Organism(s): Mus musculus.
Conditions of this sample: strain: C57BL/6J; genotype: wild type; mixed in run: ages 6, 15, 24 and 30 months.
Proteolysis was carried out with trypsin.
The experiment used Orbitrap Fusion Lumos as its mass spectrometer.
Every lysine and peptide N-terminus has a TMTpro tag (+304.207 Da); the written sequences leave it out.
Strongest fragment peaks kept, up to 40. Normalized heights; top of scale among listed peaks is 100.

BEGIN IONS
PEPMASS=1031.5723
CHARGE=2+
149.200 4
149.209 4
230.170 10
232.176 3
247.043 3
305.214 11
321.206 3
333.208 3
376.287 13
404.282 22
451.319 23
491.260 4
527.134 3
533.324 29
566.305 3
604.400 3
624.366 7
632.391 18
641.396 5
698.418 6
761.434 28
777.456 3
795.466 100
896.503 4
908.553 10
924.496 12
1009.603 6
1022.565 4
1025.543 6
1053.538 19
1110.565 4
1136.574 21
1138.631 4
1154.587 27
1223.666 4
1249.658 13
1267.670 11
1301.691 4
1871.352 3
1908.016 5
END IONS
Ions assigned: [(451.319, "y1 +K"), (641.396, "y2 +W[Trp->Kynurenin]"), (698.418, "y3 +G"), (795.466, "y4 +P"), (908.553, "y5 +L"), (1009.603, "y6 +T"), (1138.631, "y7 +E"), (1301.691, "y8 +Y"), (404.282, "b1 +V"), (533.324, "b2 +E"), (632.391, "b3 +V"), (761.434, "b4 +E"), (924.496, "b5 +Y"), (1053.538, "b6 +E"), (1154.587, "b7 +T"), (1267.670, "b8 +L"), (624.366, "y2-NH3"), (777.456, "y4-H2O"), (1136.574, "b7-H2O"), (1249.658, "b8-H2O"), (376.287, "a1"), (604.400, "a3"), (896.503, "a5"), (1025.543, "a6"), (1022.565, "prec-H2O++"), (305.214, "whole tag")]
Suggested sequence: VEVEYETLPGW[Trp->Kynurenin]K
Certainty: 90%
Elemental formula: C83[13C]14H150N16[15N]4O28; Calculated monoisotopic mass: 2061.1280 Da; Precursor error: +1.0 ppm; Explained intensity: 88%; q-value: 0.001; From protein: Adenylosuccinate synthetase isozyme 1 (Adss1, P28650)